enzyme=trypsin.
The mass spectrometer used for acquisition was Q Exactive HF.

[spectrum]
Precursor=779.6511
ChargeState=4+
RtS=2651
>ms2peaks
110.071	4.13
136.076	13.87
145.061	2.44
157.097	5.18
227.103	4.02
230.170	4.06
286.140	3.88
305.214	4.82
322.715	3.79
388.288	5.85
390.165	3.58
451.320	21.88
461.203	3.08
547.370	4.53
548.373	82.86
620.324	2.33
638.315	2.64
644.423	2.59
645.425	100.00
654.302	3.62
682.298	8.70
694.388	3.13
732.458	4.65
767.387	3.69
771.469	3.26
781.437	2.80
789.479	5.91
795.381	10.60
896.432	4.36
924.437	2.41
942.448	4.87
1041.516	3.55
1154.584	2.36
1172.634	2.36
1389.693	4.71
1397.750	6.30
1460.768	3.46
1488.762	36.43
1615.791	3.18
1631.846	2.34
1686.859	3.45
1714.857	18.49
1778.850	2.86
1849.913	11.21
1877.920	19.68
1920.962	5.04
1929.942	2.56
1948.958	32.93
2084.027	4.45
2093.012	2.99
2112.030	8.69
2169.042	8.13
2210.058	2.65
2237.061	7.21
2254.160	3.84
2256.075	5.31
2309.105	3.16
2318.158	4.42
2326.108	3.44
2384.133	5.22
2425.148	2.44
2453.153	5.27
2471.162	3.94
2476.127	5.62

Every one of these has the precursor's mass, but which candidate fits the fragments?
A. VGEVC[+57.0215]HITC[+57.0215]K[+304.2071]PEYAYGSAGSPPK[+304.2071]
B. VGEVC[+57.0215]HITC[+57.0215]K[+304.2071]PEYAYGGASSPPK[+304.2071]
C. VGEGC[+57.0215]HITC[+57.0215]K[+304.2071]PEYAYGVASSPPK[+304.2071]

Candidate A.

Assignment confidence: high
Fragment ions: {"imm. H": 110.071, "imm. Y": 136.076, "internal GS": 145.061, "b2": 157.097, "internal PE": 227.103, "b3": 286.140, "cleaved tag": 305.214, "internal PEY": 390.165, "y1": 451.320, "internal PEYA": 461.203, "y2": 548.373, "y3": 645.425, "a6": 654.302, "b6": 682.298, "internal TC[+57.0215]K[+304.2071]": 694.388, "y4": 732.458, "a7": 767.387, "y5-H2O": 771.469, "y5": 789.479, "b7": 795.381, "b8": 896.432, "a10": 1460.768, "b10": 1488.762, "a12": 1686.859, "b12": 1714.857, "b13": 1877.920, "a14": 1920.962, "b14": 1948.958, "a15": 2084.027, "b15": 2112.030, "b16": 2169.042, "b17": 2256.075, "b18-H2O": 2309.105, "b19": 2384.133, "b20-H2O": 2453.153, "b20": 2471.162}